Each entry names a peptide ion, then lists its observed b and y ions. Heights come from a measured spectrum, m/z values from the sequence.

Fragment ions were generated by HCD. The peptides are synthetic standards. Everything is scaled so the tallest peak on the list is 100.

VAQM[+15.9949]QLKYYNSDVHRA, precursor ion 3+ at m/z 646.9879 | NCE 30
171.113:54 = b2,
192.111:7 = y3^2,
241.645:15 = y4^2,
246.156:19 = y2,
299.171:31 = b3,
342.675:18 = y6^2,
383.215:49 = y3,
399.696:21 = y7^2,
408.226:8 = b7^2,
446.207:12 = b4,
481.228:15 = y8^2,
482.283:59 = y4,
489.758:10 = b8^2,
562.760:19 = y9^2,
571.289:9 = b9^2,
574.265:13 = b5,
597.310:51 = y5,
626.807:54 = y10^2,
628.311:10 = b10^2,
683.349:38 = y11^2,
684.342:98 = y6,
687.349:22 = b6,
729.340:8 = b12^2,
747.378:37 = y12^2,
798.385:93 = y7,
815.444:13 = b7,
820.896:100 = y13^2,
884.925:52 = y14^2,
920.444:67 = y15^2,
961.449:44 = y8,
978.508:26 = b8,
1124.512:37 = y9,
1252.607:10 = y10,
1365.691:4 = y11

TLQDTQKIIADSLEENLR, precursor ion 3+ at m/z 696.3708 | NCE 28
175.119:7 = y1,
215.139:36 = b2,
288.203:5 = y2,
343.198:6 = b3,
387.211:5 = y6^2,
402.246:13 = y3,
408.217:10 = b7^2,
430.727:2 = y7^2,
458.225:5 = b4,
464.759:16 = b8^2,
488.241:2 = y8^2,
521.301:6 = b9^2,
523.759:2 = y9^2,
531.289:39 = y4,
556.819:3 = b10^2,
559.272:4 = b5,
580.301:3 = y10^2,
614.333:7 = b11^2,
657.849:11 = b12^2,
660.331:100 = y5,
687.331:15 = b6,
700.891:5 = y12^2,
714.391:8 = b13^2,
764.920:3 = y13^2,
773.415:36 = y6,
815.426:35 = b7,
843.433:1 = b15^2,
860.447:44 = y7,
872.957:33 = y15^2,
928.510:88 = b8,
936.987:60 = y16^2,
975.474:60 = y8,
993.529:2 = y17^2,
1041.594:17 = b9,
1046.511:83 = y9,
1112.631:7 = b10,
1159.595:32 = y10,
1227.658:4 = b11,
1272.679:9 = y11,
1314.690:3 = b12

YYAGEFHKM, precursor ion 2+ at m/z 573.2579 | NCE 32
150.058:1 = y1,
278.153:13 = y2,
327.134:32 = b2,
374.676:3 = y6^2,
398.171:2 = b3,
410.195:6 = y7^2,
415.212:22 = y3,
491.726:8 = y8^2,
562.281:12 = y4,
691.323:3 = y5,
748.345:28 = y6,
819.382:100 = y7,
982.445:27 = y8

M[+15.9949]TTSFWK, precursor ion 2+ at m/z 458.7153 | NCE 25
147.113:40 = y1,
249.090:42 = b2,
333.192:43 = y2,
334.674:3 = y5^2,
350.138:4 = b3,
437.170:1 = b4,
480.261:21 = y3,
567.293:52 = y4,
584.238:2 = b5,
668.340:100 = y5,
769.388:34 = y6,
770.318:1 = b6

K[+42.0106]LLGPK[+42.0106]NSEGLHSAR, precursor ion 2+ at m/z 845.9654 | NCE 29
175.119:6 = y1,
246.156:6 = y2,
284.197:66 = b2,
333.188:22 = y3,
397.281:35 = b3,
454.302:8 = b4,
470.247:20 = y4,
619.318:49 = y11^2,
640.353:20 = y6,
647.829:55 = y12^2,
704.371:70 = y13^2,
721.461:3 = b6,
760.913:10 = y14^2,
769.395:9 = y7,
835.504:2 = b7,
856.427:24 = y8,
970.470:26 = y9,
1140.576:8 = y10,
1237.628:49 = y11,
1294.650:100 = y12,
1358.743:6 = b12,
1407.734:40 = y13

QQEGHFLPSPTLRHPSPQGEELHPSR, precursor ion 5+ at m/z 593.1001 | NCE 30
175.119:6 = y1,
180.106:3 = y3^2,
248.635:6 = y4^2,
257.124:1 = b2,
262.151:3 = y2,
305.177:10 = y5^2,
359.204:55 = y3,
364.162:23 = b6^2,
369.698:3 = y6^2,
383.860:21 = y10^3,
420.704:9 = b7^2,
445.221:6 = y12^3,
462.730:6 = y8^2,
496.263:18 = y4,
526.760:3 = y9^2,
575.286:81 = y10^2,
580.247:16 = b5,
609.347:8 = y5,
614.319:8 = y16^3,
618.802:3 = y11^2,
646.670:100 = y17^3,
667.328:14 = y12^2,
668.338:6 = b12^2,
675.680:36 = y18^3,
708.031:77 = y19^3,
727.316:14 = b6,
738.389:10 = y6,
745.726:4 = y20^3,
746.389:6 = b13^2,
813.908:12 = y14^2,
814.918:4 = b14^2,
840.400:13 = b7,
867.432:3 = y7,
870.450:10 = y15^2,
920.974:9 = y16^2,
924.453:18 = y8,
969.501:45 = y17^2,
1013.017:8 = y18^2,
1052.512:3 = y9,
1149.565:13 = y10

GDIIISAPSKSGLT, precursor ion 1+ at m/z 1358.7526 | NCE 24
286.140:1 = b3,
399.224:5 = b4,
505.298:4 = y5,
512.308:3 = b5,
599.340:3 = b6,
670.377:11 = b7,
689.383:100 = y7,
760.420:22 = y8,
847.452:34 = y9,
854.462:2 = b9,
960.536:13 = y10,
982.557:7 = b10,
1069.589:21 = b11,
1073.620:4 = y11,
1126.610:8 = b12,
1186.704:19 = y12,
1239.694:56 = b13